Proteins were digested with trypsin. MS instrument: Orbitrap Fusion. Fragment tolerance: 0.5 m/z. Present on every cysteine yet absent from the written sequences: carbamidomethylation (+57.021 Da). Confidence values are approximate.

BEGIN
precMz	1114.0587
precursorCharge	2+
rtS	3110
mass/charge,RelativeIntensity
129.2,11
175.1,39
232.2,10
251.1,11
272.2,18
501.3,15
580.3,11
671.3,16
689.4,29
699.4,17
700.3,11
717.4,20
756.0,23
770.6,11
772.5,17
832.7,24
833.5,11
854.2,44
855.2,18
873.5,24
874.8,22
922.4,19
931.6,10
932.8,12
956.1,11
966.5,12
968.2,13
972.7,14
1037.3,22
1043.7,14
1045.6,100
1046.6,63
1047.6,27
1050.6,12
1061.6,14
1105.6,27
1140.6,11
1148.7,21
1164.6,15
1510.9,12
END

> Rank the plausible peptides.
#1 SYLDTHPGANQAVSTALTQPR	confident

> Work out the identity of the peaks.
175.1,y(1)
251.1,b(2)
272.2,y(2)
501.3,y(4)
580.3,b(5)
689.4,a(6)
699.4,b(6)-H2O
717.4,b(6)
756.0,y(15)^2+
873.5,y(8)
932.8,y(18)^2+
972.7,y(9)
1043.7,y(10)
1061.6,y(20)-H2O^2+
1510.9,y(15)

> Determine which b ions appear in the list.
b2, b5 and b6.